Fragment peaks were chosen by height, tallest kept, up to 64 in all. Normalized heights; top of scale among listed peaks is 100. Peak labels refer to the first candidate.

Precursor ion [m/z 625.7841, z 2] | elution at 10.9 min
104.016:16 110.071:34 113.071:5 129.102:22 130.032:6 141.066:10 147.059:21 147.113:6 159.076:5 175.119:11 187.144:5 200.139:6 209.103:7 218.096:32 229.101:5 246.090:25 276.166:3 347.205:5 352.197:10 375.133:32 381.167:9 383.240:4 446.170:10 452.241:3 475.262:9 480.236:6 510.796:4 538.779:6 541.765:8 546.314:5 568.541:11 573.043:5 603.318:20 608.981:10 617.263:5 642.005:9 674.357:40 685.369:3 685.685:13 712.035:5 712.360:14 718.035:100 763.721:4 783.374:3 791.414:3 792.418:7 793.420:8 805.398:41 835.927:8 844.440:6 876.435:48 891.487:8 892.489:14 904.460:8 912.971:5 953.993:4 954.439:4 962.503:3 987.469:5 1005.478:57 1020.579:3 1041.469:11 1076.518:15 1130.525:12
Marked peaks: 175.12 (y1 +R) | 276.17 (y2 +T) | 347.21 (y3 +A) | 475.26 (y4 +Q) | 603.32 (y5 +Q) | 674.36 (y6 +A) | 805.40 (y7 +M) | 876.44 (y8 +A) | 1005.48 (y9 +E) | 1076.52 (y10 +A) | 246.09 (b2 +C[Propionamide]A) | 375.13 (b3 +E) | 446.17 (b4 +A) | 987.47 (y9-H2O) | 147.06 (a1) | 218.10 (a2)
Candidate peptides: {"C[Propionamide]AEAMAQQATR": "90%"}
Formula: C48H83N17O18S2 | Explained intensity: 45% | Bonds covered: 10 of 10 | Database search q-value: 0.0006 | Source protein: FAD dependent oxidoreductase (Amuc_0116, B2ULR7) | Observed mass: 1249.554 Da

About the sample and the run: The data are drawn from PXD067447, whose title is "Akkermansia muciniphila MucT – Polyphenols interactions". The analysed material came from Akkermansia muciniphila ATCC BAA-835. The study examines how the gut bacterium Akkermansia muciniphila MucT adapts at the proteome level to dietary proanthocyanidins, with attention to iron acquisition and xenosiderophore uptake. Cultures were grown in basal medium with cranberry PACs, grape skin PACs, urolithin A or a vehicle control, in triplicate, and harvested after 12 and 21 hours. Sample conditions: strain: MucT (ATCC BAA-835); material: cells; medium: basal medium; treatment: vehicle control; time: 21 h. Protease for the digest: trypsin. Data were collected with HCD fragmentation on Orbitrap Exploris 480.